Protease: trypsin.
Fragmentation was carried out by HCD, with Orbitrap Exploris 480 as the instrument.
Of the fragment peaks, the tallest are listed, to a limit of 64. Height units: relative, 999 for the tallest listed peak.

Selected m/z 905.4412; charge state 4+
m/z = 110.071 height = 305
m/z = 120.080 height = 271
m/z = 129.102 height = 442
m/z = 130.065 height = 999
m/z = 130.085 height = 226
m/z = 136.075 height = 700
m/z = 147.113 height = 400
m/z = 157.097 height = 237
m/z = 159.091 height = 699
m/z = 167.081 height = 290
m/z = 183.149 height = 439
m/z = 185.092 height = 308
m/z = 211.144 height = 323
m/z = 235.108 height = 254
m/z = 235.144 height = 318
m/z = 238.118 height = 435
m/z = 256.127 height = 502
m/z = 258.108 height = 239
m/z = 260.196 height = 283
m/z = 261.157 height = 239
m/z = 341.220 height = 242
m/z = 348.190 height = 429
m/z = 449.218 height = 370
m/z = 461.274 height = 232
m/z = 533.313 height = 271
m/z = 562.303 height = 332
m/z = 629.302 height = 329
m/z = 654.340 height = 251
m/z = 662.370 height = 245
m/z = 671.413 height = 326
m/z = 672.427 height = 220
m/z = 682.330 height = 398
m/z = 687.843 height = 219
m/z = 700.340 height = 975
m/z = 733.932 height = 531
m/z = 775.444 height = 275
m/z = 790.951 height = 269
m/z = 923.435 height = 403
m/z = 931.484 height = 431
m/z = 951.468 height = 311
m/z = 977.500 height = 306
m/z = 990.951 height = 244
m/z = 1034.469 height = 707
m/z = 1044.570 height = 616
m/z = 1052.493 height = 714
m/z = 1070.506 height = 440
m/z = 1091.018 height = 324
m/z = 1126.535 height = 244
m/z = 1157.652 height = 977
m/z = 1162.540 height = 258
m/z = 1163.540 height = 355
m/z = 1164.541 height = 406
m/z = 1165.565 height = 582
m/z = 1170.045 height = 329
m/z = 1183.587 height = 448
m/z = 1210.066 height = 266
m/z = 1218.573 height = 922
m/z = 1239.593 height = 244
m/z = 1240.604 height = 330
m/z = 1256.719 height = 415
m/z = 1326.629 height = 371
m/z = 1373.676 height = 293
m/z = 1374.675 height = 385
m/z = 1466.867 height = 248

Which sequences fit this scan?
LYNHTAPWSLPSALSTQSNSHSFDSDLEC[Carbamidomethyl]LLK [fairly confident]

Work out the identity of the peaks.
700.340 b6; 1218.573 y22(2+); 1052.493 b9-18; 1034.469 y18(2+); 136.075 imm. Y; 159.091 imm. W; 1165.565 b10-18; 256.127 internal-PSA; 1183.587 b10; 129.102 y1-18; 1070.506 b9; 183.149 internal-LP-28; 238.118 internal-PSA-18; 147.113 y1; 682.330 b6-18; 1326.629 y11; 1240.604 y10 M+1; 629.302 b5; 1170.045 y21(2+); 1091.018 y19(2+); 211.144 internal-LP; 185.092 internal-PS; 977.500 y8; 110.071 imm. H; 167.081 internal-PS-18; 260.196 y2; 775.444 y6; 120.080 imm. F; 533.313 y4; 1210.066 y22-17(2+); 235.108 internal-SF; 1239.593 y10; 1126.535 y20(2+); 990.951 y17(2+); 157.097 internal-PS-28; 130.085 y1-17
Looks chimeric with: YVWLVYEQEQPLSC[Carbamidomethyl]DEPILSNK, charge 3, m/z 904.11; its peaks: 261.157 y2; 348.190 y3; 449.218 b3; 461.274 y4; 562.303 b4; 671.413 y6; 1162.540 y10